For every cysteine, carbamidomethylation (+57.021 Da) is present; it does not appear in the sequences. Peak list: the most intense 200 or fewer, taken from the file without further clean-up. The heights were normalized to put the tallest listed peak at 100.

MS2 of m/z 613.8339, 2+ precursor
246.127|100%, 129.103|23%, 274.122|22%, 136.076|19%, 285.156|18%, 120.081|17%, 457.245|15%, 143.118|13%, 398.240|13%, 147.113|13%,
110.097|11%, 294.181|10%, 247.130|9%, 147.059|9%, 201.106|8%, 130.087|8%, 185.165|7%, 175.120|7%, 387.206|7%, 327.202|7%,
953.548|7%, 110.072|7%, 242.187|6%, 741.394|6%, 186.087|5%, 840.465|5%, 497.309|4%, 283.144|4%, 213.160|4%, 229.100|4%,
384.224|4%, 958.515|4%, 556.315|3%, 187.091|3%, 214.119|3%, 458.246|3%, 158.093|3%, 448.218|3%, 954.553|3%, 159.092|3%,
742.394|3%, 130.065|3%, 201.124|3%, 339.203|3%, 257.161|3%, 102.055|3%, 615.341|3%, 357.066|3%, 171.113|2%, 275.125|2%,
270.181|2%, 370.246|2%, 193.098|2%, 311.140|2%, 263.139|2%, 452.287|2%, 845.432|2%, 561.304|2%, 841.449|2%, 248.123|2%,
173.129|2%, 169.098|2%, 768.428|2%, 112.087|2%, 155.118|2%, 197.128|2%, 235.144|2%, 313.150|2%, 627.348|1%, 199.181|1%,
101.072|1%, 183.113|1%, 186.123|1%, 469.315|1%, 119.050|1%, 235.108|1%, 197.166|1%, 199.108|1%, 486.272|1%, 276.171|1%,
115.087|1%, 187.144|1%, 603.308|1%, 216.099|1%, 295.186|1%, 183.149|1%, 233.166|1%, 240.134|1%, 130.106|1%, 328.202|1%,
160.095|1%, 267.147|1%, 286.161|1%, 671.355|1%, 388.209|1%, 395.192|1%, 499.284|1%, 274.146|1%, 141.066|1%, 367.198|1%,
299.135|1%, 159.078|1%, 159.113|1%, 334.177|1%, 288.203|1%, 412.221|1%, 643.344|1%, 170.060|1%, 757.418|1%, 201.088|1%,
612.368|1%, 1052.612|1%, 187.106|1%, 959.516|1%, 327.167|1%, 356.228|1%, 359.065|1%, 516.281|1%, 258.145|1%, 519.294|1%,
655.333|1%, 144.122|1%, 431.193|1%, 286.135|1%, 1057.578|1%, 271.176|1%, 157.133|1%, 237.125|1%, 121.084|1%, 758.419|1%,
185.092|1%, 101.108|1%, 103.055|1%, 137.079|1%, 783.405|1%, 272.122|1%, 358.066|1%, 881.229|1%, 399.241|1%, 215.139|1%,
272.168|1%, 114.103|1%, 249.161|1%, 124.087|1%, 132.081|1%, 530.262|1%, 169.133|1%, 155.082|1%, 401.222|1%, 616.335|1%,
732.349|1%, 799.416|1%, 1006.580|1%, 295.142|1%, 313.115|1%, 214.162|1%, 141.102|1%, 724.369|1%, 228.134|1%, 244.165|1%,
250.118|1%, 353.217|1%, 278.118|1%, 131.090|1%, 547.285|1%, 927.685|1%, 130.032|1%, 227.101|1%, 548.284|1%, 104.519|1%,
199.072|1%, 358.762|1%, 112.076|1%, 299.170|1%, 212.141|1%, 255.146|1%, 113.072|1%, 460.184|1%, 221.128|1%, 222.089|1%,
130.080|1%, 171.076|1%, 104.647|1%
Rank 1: (+43.01)-MVLVNAVYFK
Confidence in the match: 99%
Modifications: carbamylation on the N-terminus
Molecular formula: C58H91N13O14S
Calculated monoisotopic mass: 1225.6529 Da
Neutral mass: 1225.653 Da
Residues whose order the peaks leave open: none
Fragment ions: 101.108 immonium K, 120.081 immonium F, 121.084 immonium F isotope, 129.103 y1-H2O+, 130.087 y1-NH3+, 131.090 y1-NH3+ isotope, 136.076 immonium Y, 137.079 immonium Y isotope, 143.118 int AV-CO, 144.122 int AV-CO isotope, 147.059 a1+, 147.113 y1+, 158.093 int NA-CO, 171.113 int AV, 185.165 int VL-CO, 186.087 int NA, 186.123 int VN-CO, 213.160 int VL, 214.119 int VN, 214.162 int VL isotope, 235.144 int VY-CO, 246.127 a2+, 247.130 a2+ isotope, 263.139 int VY, 274.122 b2+, 275.125 b2+ isotope, 276.171 y2-H2O+, 283.144 int YF-CO, 285.156 int VNA, 286.161 int VNA isotope, 294.181 y2+, 295.186 y2+ isotope, 311.140 int YF, 327.202 int LVN, 328.202 int LVN isotope, 334.177 int AVY, 384.224 int VNAV, 387.206 b3+, 388.209 b3+ isotope, 398.240 int LVNA, 399.241 int LVNA isotope, 412.221 y7-NH3++, 448.218 int NAVY, 457.245 y3+, 458.246 y3+ isotope, 486.272 b4+, 556.315 y4+, 627.348 y5+, 671.355 b6+, 724.369 y6-NH3+, 741.394 y6+, 742.394 y6+ isotope, 840.465 y7+, 953.548 y8+, 954.553 y8+ isotope, 1052.612 y9+

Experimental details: Origin (species): Homo sapiens. Fragmentation by HCD.